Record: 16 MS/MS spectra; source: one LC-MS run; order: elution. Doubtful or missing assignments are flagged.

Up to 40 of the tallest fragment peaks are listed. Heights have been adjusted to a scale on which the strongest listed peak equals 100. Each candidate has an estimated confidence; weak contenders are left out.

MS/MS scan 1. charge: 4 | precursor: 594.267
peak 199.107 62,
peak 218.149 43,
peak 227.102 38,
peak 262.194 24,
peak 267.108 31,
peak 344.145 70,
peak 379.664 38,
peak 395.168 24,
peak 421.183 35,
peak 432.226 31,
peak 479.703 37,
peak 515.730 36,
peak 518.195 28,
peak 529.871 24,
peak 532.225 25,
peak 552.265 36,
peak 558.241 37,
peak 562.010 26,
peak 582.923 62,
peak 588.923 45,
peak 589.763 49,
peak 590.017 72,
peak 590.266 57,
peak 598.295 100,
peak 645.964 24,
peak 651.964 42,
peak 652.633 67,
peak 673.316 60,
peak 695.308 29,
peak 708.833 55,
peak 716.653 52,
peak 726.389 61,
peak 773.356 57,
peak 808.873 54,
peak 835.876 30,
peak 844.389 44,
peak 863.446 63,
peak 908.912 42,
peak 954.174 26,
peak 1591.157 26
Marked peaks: 218.149 y2 +AK; 598.295 y6; 726.389 y7 +K; 863.446 y8 +H; 432.226 y8++; 673.316 y12++; 708.833 y13++ +A; 773.356 y14++ +E; 808.873 y15++ +A; 844.389 y16++ +A; 908.912 y17++ +E; 651.964 y18+++ +H; 716.653 y20+++ +GH; 227.102 b2 +[+26.0157]-EA; 421.183 b4 +GH; 558.241 b5 +H; 344.145 b6++ +E; 379.664 b7++ +A; 479.703 b9++ +AE; 552.265 y10-H2O++; 835.876 y16-NH3++; 199.107 a2; 589.763 parent-H2O++++; 590.017 parent-NH3++++; 267.108 internal HE; 395.168 internal GEHA; 590.266 parent-NH3++++ iso1
Candidate sequences:
  [+26.0157]-EAGHHEAAEASHEEHKGGEHAK (90%)
Cleavages seen: 12 of 21
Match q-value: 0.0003
Precursor neutral mass: 2373.039 Da

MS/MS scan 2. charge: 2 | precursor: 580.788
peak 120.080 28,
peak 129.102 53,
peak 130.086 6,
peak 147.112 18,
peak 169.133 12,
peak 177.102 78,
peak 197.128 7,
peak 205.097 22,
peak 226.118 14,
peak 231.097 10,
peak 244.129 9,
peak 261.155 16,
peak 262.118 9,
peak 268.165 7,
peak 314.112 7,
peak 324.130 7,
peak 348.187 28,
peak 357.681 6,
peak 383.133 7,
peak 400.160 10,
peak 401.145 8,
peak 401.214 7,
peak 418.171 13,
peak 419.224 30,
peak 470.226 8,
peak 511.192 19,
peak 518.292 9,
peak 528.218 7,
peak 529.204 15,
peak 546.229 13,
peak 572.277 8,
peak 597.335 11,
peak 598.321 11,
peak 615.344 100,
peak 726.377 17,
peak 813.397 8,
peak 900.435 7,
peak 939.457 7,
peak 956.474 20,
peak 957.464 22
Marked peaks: 147.112 y1 +K; 261.155 y2 +N; 348.187 y3 +S; 419.224 y4 +A; 518.292 y5 +V; 615.344 y6 +P; 956.474 y10; 205.097 b2 +GF; 262.118 b3 +G; 418.171 b5 +S[-18.0106]S; 546.229 b6 +Q; 129.102 y1-H2O; 130.086 y1-NH3; 244.129 y2-NH3; 401.214 y4-H2O; 597.335 y6-H2O; 598.321 y6-NH3; 726.377 y7-NH3; 939.457 y10-NH3; 470.226 y10-NH3++; 400.160 b5-H2O; 528.218 b6-H2O; 529.204 b6-NH3; 177.102 a2; 572.277 parent-NH3++; 169.133 internal PV-CO; 197.128 internal PV; 226.118 internal QP; 268.165 internal PVA; 120.080 immonium F
Candidate sequences:
  GFGS[-18.0106]SQPVASNK (55%)
  GFGSS[-18.0106]QPVASNK (35%)
The fragments leave the site open.
Precursor neutral mass: 1159.561 Da

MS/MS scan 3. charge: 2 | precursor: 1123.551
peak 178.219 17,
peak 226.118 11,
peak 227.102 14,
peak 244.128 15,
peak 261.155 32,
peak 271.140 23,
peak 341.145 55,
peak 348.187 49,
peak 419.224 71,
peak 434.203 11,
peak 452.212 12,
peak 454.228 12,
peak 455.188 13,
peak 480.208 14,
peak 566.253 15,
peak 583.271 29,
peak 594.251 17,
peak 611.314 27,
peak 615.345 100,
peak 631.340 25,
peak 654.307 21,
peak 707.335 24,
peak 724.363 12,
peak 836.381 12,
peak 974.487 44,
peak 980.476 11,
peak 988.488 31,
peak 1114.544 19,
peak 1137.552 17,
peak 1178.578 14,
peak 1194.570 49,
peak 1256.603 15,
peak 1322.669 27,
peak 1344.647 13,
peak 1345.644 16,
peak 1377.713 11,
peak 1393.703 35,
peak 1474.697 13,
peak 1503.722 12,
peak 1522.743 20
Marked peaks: none
Candidate sequences: none found
Precursor neutral mass: 2245.087 Da

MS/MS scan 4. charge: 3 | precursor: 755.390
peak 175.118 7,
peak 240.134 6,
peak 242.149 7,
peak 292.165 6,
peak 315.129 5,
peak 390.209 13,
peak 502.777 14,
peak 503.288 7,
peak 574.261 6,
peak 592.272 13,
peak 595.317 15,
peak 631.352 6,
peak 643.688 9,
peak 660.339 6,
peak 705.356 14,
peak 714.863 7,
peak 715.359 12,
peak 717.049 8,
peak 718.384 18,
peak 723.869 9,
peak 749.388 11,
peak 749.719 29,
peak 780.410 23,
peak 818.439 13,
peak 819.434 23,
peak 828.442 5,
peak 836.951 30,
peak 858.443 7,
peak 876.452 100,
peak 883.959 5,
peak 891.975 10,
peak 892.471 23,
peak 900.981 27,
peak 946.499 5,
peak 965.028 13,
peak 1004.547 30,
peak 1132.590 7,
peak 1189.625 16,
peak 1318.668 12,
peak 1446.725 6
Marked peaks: 175.118 y1 +R; 390.209 y3 +SQ; 503.288 y4 +I; 631.352 y5 +Q; 718.384 y6 +S; 819.434 y7 +T; 876.452 y8 +G; 1004.547 y9 +K; 502.777 y9++; 1189.625 y11 +GQ; 595.317 y11++; 1318.668 y12 +E; 1446.725 y13 +Q; 723.869 y13++; 780.410 y14++ +L; 836.951 y15++ +L; 900.981 y16++ +Q; 965.028 y17++ +K; 643.688 y17+++; 717.049 y19+++ +GY; 592.272 b5; 705.356 b6 +L; 818.439 b7 +L; 946.499 b8 +Q; 858.443 y8-H2O; 715.359 y13-NH3++; 828.442 y15-NH3++; 891.975 y16-H2O++; 892.471 y16-NH3++; 574.261 b5-H2O; 714.863 b13-NH3++; 749.388 parent-H2O+++; 749.719 parent-NH3+++; 1132.590 parent++; 242.149 internal QL; 292.165 internal YK; 315.129 internal QEG
Candidate sequences:
  N[+0.9840]GYKQLLQEGQKGTSQISQR (98%)
Cleavages seen: 16 of 19
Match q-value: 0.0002
Precursor neutral mass: 2263.148 Da

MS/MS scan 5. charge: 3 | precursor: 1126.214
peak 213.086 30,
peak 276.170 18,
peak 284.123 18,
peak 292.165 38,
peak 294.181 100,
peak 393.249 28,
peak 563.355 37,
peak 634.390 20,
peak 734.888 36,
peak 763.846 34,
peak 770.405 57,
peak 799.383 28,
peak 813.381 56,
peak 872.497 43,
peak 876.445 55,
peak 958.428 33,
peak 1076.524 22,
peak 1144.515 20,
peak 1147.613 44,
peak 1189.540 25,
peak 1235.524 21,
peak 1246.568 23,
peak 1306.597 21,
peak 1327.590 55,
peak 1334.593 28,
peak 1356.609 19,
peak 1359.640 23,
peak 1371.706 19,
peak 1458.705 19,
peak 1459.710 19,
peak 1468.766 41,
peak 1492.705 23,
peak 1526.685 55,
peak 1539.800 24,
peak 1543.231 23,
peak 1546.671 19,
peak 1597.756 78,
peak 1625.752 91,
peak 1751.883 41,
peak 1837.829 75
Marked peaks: 294.181 y2 +FK; 393.249 y3 +V; 563.355 y5 +GL; 634.390 y6 +A; 872.497 y8 +HT; 1147.613 y10 +FQ; 1371.706 y12 +SH; 1468.766 y13 +P; 734.888 y13++; 1539.800 y14 +A; 770.405 y14++; 1751.883 y16 +PD; 876.445 y16++; 1543.231 y29++; 292.165 b2 +YK; 1327.590 b11; 1526.685 b14 +AAG; 763.846 b14++; 1625.752 b15 +V; 813.381 b15++; 1837.829 b17 +PD; 1492.705 b28++; 276.170 y2-H2O; 1597.756 a15; 213.086 internal PD; 284.123 internal PDA
Candidate sequences:
  YKW[+3.9949]SVSGDREDAAGVPDAPSHFQHTAGLVFK (35%)
Precursor neutral mass: 3375.620 Da

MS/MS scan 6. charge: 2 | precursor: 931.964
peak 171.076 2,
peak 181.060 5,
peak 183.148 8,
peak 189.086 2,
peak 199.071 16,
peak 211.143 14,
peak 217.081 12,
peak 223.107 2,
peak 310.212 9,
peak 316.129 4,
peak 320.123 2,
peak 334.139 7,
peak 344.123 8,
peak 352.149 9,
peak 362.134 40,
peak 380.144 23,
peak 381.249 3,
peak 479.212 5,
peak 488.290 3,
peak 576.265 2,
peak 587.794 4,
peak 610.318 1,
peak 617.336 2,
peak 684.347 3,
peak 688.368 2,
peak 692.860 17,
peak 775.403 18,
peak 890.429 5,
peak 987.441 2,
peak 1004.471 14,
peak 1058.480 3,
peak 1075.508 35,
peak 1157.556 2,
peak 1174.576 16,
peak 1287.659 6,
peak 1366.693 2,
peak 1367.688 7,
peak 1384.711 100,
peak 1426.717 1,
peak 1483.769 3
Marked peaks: 488.290 y4; 617.336 y5 +E; 688.368 y6 +A; 775.403 y7 +S; 890.429 y8 +D; 1004.471 y9 +N; 1075.508 y10 +A; 1174.576 y11 +V; 587.794 y11++; 1287.659 y12 +L; 1384.711 y13 +P; 692.860 y13++; 1483.769 y14 +V; 217.081 b2 +[+42.0106]-SS; 380.144 b3 +Y; 479.212 b4 +V; 576.265 b5 +P; 987.441 y9-NH3; 1058.480 y10-NH3; 1366.693 y13-H2O; 1367.688 y13-NH3; 684.347 y13-NH3++; 199.071 b2-H2O; 362.134 b3-H2O; 189.086 a2; 352.149 a3; 183.148 internal PL-CO; 211.143 internal PL; 310.212 internal VPL; 381.249 internal PLVA; 610.318 internal PLVAND
Candidate sequences:
  [+42.0106]-SSYVPLVANDSAENKAR (85%)
Cleavages seen: 12 of 16
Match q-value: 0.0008
Precursor neutral mass: 1861.913 Da

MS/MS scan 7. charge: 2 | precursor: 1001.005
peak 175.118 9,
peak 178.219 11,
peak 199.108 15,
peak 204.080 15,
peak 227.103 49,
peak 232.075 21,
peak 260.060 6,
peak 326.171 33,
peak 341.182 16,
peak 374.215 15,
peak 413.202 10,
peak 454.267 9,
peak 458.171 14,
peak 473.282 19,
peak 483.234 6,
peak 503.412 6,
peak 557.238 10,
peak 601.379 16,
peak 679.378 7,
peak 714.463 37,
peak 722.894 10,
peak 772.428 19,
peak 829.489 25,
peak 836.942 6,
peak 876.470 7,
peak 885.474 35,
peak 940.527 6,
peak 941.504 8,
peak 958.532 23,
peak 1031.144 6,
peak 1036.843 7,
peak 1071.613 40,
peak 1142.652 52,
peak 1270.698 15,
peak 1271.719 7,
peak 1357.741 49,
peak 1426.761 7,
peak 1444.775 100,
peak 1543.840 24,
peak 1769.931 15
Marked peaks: 175.118 y1 +R; 374.215 y3 +QA; 473.282 y4 +V; 601.379 y5 +K; 714.463 y6 +L; 829.489 y7 +D; 958.532 y8 +E; 1071.613 y9 +L; 1142.652 y10 +A; 1270.698 y11 +Q; 1357.741 y12 +S; 679.378 y12++; 1444.775 y13 +S; 722.894 y13++; 1543.840 y14 +V; 772.428 y14++; 836.942 y15++ +E; 1769.931 y16 +P; 885.474 y16++; 232.075 b2 +GC[+71.0371]; 458.171 b4 +PE; 557.238 b5 +V; 940.527 y8-H2O; 941.504 y8-NH3; 1426.761 y13-H2O; 876.470 y16-H2O++; 204.080 a2; 199.108 internal PE-CO; 227.103 internal PE; 326.171 internal PEV; 413.202 internal PEVS
Candidate sequences:
  GC[+71.0371]PEVSSQALEDLKVQAR (75%)
Precursor neutral mass: 1999.995 Da

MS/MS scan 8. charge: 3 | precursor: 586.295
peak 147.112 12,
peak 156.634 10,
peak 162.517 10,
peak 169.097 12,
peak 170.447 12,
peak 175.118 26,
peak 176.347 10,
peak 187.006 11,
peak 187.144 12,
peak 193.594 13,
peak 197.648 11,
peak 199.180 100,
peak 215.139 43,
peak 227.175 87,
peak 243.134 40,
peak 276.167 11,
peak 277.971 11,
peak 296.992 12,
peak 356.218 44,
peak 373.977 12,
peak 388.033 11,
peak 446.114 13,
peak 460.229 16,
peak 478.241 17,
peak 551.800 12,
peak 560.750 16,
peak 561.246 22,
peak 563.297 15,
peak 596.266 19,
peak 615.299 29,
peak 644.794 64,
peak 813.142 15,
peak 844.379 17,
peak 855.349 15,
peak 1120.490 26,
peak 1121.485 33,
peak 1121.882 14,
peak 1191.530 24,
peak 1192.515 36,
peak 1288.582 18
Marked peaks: 175.118 y1 +R; 276.167 y2 +T; 478.241 y3 +W[+15.9949]; 615.299 y4 +H; 1120.490 y9; 560.750 y9++; 1191.530 y10 +A; 596.266 y10++; 1288.582 y11 +P; 644.794 y11++; 227.175 b2 +IL; 356.218 b3 +E; 460.229 y3-H2O; 199.180 a2; 169.097 internal PA; 215.139 internal LE-CO; 243.134 internal LE; 1121.485 y9 iso1
Candidate sequences:
  ILELPAGGYNNHW[+15.9949]TR (75%)
Precursor neutral mass: 1755.863 Da

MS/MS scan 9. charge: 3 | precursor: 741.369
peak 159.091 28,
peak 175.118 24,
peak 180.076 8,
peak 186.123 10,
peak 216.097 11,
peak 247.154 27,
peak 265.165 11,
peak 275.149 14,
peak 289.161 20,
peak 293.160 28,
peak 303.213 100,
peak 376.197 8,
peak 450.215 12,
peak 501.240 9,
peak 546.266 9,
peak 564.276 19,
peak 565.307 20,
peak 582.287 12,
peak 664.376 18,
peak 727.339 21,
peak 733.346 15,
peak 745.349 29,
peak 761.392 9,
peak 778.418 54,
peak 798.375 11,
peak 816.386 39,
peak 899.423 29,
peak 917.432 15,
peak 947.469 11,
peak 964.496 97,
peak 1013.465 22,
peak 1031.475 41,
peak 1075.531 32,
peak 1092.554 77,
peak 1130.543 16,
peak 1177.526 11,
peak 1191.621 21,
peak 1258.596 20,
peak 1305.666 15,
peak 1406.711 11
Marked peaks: 175.118 y1 +R; 303.213 y2 +K; 565.307 y4 +FD; 664.376 y5 +V; 778.418 y6 +N; 964.496 y7 +W; 1092.554 y8 +Q; 1191.621 y9 +V; 1305.666 y10 +N; 1406.711 y11 +T; 180.076 b1 +[+42.0106]-H; 293.160 b2 +L; 582.287 b5 +TST; 745.349 b6 +Y; 816.386 b7 +A; 917.432 b8 +T; 1031.475 b9 +N; 1130.543 b10 +V; 1258.596 b11 +Q; 761.392 y6-NH3; 947.469 y7-NH3; 1075.531 y8-NH3; 275.149 b2-H2O; 376.197 b3-H2O; 564.276 b5-H2O; 727.339 b6-H2O; 798.375 b7-H2O; 899.423 b8-H2O; 450.215 b8-H2O++; 1013.465 b9-H2O; 265.165 a2; 216.097 internal TN; 159.091 immonium W
Candidate sequences:
  [+42.0106]-HLTSTYATNVQWNVFDKR (90%)
Cleavages seen: 14 of 17
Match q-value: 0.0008
Precursor neutral mass: 2221.085 Da

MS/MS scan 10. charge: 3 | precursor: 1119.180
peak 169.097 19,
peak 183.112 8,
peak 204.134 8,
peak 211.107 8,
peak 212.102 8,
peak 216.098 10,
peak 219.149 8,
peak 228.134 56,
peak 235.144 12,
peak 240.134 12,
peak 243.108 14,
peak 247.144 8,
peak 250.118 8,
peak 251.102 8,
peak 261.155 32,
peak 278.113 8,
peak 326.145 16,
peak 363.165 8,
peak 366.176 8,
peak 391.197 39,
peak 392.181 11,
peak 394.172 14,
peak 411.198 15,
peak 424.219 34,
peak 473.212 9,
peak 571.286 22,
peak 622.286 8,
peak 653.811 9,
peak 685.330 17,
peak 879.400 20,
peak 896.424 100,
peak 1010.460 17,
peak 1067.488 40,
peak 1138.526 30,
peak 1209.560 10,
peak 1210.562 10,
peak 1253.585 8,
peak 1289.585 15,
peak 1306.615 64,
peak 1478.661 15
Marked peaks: 204.134 y2 +GK; 261.155 y3 +G; 424.219 y4 +Y; 571.286 y5 +F; 685.330 y6 +N; 896.424 y8 +PN; 1067.488 y10 +GN; 1138.526 y11 +A; 1209.560 y12 +A; 1306.615 y13 +P; 653.811 y13++; 1478.661 y15 +GD; 228.134 b2 +LN; 391.197 b3 +Y; 1010.460 b8; 1253.585 b10 +KD; 879.400 y8-NH3; 1289.585 y13-NH3; 211.107 b2-NH3; 169.097 internal PA; 212.102 internal NP; 216.098 internal SQ; 219.149 internal FV-CO; 240.134 internal PAA; 243.108 internal QN; 247.144 internal FV; 250.118 internal NY-CO; 251.102 internal YS; 278.113 internal NY; 326.145 internal NPN; 363.165 internal SQF; 411.198 internal PAAGN; 473.212 internal PNNF; 1210.562 y12 iso1
Candidate sequences:
  LNYVN[+0.9840]QNYKDYSQFVGDPAAGNPNNFYGGK (40%)
  LNYVNQN[+0.9840]YKDYSQFVGDPAAGNPNNFYGGK (35%)
  LNYVNQ[+0.9840]NYKDYSQFVGDPAAGNPNNFYGGK (10%)
  LNYVNQNYKDYSQFVGDPAAGNPNNFYGGK at M+1 (5%)
Precursor neutral mass: 3354.518 Da

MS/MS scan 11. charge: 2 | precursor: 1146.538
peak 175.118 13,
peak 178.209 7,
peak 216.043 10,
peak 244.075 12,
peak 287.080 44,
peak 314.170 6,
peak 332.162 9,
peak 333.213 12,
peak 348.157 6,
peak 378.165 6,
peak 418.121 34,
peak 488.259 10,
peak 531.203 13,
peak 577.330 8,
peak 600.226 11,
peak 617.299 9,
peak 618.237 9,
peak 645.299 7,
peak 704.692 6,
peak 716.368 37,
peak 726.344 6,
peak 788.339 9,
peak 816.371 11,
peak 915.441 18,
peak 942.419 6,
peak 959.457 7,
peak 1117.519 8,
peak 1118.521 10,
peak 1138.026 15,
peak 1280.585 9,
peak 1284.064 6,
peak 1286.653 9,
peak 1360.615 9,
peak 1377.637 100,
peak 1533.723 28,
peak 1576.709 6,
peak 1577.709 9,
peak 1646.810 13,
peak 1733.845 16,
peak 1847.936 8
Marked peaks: none
Candidate sequences: no reliable match
Precursor neutral mass: 2291.061 Da

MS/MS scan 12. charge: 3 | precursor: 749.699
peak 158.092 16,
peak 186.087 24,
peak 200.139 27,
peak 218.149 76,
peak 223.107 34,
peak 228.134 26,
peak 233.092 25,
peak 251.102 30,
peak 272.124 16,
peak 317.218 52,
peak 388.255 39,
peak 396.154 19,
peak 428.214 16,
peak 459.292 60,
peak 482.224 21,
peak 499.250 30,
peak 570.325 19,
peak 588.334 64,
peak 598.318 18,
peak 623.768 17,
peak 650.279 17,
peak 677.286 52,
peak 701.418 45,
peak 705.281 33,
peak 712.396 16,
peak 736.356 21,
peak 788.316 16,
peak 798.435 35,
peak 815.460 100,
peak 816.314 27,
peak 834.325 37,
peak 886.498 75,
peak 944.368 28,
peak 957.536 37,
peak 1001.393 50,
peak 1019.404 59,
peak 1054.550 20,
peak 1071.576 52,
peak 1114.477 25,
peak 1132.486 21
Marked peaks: 218.149 y2 +AK; 317.218 y3 +V; 388.255 y4 +A; 459.292 y5 +A; 588.334 y6 +E; 701.418 y7 +L; 815.460 y8 +N; 886.498 y9 +A; 957.536 y10 +A; 1071.576 y11 +N; 251.102 b2 +YS; 834.325 b7; 200.139 y2-H2O; 570.325 y6-H2O; 798.435 y8-NH3; 1054.550 y11-NH3; 233.092 b2-H2O; 396.154 b3-H2O; 816.314 b7-H2O; 944.368 b8-H2O; 223.107 a2; 158.092 internal NA-CO; 186.087 internal NA; 228.134 internal LN; 272.124 internal EAA; 428.214 internal ANLE
Candidate sequences:
  YSYPGIEQTLNAANLEAAVAK with an aluminium ion in place of three protons (+23.958 Da); the site is not settled (90%)
Precursor neutral mass: 2246.075 Da

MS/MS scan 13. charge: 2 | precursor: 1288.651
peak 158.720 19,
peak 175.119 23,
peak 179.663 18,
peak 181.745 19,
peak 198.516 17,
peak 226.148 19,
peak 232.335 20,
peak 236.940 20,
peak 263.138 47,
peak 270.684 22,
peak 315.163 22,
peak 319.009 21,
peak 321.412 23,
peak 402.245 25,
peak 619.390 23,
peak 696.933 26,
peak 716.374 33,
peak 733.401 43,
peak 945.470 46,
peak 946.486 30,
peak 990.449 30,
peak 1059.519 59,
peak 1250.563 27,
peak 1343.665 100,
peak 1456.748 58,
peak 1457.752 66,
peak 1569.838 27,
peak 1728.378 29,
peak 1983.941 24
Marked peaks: 175.119 y1 +R; 402.245 y4 +GGI; 733.401 y6 +W[+31.9898]I; 945.470 y8 +PD; 1059.519 y9 +N; 1343.665 y12 +GNI; 1456.748 y13 +I; 1569.838 y14 +I; 263.138 b2 +YV; 716.374 y6-NH3; 990.449 b9-NH3; 1457.752 y13 iso1
Candidate sequences:
  YVINTSTNNIIGNINPDW[+31.9898]IGGIR (40%)
Precursor neutral mass: 2575.287 Da

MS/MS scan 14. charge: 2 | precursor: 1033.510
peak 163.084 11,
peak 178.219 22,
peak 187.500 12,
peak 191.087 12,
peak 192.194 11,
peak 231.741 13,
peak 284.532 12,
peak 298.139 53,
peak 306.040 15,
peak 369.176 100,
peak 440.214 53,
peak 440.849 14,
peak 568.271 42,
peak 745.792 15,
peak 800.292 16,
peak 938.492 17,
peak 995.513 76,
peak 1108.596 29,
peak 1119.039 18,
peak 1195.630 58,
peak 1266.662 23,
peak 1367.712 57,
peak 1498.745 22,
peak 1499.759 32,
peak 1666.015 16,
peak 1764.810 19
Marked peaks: 938.492 y8; 995.513 y9 +G; 1108.596 y10 +L; 1195.630 y11 +S; 1266.662 y12 +A; 1367.712 y13 +T; 1498.745 y14 +M; 298.139 b3 +[+26.0157]-VGD; 369.176 b4 +A; 440.214 b5 +A; 568.271 b6 +Q; 1499.759 y14 iso1
Candidate sequences:
  [+26.0157]-VGDAAQMTASLGASYEVLTR (90%)
Cleavages seen: 10 of 19
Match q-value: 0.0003
Precursor neutral mass: 2065.005 Da

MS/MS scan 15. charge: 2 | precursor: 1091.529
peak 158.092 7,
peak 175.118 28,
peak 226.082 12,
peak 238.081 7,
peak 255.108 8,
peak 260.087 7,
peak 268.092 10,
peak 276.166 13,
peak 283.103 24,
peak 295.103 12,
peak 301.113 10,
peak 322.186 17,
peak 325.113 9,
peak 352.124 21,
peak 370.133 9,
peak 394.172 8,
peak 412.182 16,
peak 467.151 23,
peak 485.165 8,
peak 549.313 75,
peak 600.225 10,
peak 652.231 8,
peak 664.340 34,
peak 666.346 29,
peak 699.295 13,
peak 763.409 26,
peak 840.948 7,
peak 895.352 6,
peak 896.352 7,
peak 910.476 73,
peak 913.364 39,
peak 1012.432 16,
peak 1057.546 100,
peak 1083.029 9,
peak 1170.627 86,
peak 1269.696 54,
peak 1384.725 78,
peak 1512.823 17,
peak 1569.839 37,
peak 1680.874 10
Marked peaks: 175.118 y1 +R; 322.186 y2 +F; 549.313 y4 +NI; 664.340 y5 +D; 763.409 y6 +V; 910.476 y7 +F; 1057.546 y8 +F; 1170.627 y9 +L; 1269.696 y10 +V; 1384.725 y11 +D; 1512.823 y12 +K; 1569.839 y13 +G; 226.082 b3 +D[-18.0106]GA; 283.103 b4 +G; 370.133 b5 +S; 485.165 b6 +D; 913.364 b10; 1012.432 b11 +V; 158.092 y1-NH3; 1680.874 y14-NH3; 352.124 b5-H2O; 467.151 b6-H2O; 652.231 b8-H2O; 895.352 b10-H2O; 255.108 a4; 260.087 internal GSD; 301.113 internal DQG; 896.352 b10-H2O iso1
Candidate sequences:
  D[-18.0106]GAGSDQGKDVLFFVDNIFR (75%)
  DGAGS[-18.0106]DQGKDVLFFVDNIFR (10%)
The fragments leave the site open.
Precursor neutral mass: 2181.043 Da

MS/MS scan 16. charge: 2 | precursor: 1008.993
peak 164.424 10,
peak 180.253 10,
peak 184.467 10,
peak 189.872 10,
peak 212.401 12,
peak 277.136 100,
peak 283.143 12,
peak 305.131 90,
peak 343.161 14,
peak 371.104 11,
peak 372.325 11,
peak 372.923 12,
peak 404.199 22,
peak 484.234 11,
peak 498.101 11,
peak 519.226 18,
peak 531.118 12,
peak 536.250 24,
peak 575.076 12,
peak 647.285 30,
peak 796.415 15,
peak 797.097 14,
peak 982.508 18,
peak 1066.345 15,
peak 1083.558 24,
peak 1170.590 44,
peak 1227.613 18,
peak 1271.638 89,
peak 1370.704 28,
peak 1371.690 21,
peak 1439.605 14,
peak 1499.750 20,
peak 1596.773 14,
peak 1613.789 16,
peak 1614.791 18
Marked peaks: 796.415 y6; 982.508 y8 +SV; 1083.558 y9 +T; 1170.590 y10 +S; 1271.638 y11 +T; 1370.704 y12 +V; 1613.789 y14 +DQ; 305.131 b2 +[+26.0157]-FM; 404.199 b3 +V; 519.226 b4 +D; 647.285 b5 +Q; 1596.773 y14-NH3; 277.136 a2; 343.161 internal VDQ; 1614.791 y14 iso1
Candidate sequences:
  [+26.0157]-FMVDQVTSTSVNFNVFR (90%)
Cleavages seen: 9 of 16
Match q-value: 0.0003
Precursor neutral mass: 2015.971 Da

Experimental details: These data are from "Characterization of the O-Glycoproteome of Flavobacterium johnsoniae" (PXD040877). The material is from Flavobacterium johnsoniae UW101. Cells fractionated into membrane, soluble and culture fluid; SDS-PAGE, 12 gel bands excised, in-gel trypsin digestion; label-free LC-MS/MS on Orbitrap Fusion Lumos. Sample conditions: strain: UW101; extract: SDS-PAGE gel bands, trypsin digest. The digestion used trypsin. Note that the instrument was Orbitrap Fusion Lumos.